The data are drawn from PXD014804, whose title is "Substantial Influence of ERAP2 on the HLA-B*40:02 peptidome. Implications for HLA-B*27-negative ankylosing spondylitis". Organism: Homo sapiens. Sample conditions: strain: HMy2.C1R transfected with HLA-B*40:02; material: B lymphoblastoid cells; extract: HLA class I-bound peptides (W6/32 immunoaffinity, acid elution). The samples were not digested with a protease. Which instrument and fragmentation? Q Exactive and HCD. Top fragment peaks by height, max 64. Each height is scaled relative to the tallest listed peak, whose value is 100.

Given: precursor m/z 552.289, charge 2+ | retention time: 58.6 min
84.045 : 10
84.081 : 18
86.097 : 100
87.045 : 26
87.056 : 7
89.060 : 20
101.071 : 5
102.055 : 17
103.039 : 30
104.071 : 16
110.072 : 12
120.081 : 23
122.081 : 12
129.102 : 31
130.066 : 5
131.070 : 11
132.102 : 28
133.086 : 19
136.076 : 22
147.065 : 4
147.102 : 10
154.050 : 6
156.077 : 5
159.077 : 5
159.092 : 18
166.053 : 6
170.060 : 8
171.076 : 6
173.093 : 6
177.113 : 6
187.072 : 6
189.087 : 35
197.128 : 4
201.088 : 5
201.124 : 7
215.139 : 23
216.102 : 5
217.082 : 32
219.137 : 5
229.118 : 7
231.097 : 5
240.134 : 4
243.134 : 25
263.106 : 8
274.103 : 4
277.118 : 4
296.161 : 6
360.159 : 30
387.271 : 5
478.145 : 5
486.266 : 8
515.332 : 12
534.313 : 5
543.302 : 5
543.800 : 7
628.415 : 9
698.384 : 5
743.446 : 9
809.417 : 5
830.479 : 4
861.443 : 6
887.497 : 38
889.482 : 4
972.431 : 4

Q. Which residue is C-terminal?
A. Leucine or isoleucine (L/I).

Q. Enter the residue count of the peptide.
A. It contains 10 residues.

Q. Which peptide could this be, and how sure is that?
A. SEGSDIQRVL
Reliability: confident
Alternative assignments: nothing close

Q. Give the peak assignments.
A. 84.045 Imm-E-H2O, 86.097 Imm-L/I, 101.071 Imm-Q, 102.055 Imm-E, 132.102 y1, 189.087 a2, 217.082 b2, 274.103 b3, 387.271 y3, 515.332 y4, 628.415 y5, 743.446 y6, 830.479 y7, 887.497 y8

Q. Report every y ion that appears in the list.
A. y1, y3, y4, y5, y6, y7 and y8.

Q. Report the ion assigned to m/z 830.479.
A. The peak at m/z 830.479 is assigned to y7, which represents the last 7 residues (SDIQRVL), charge 1+.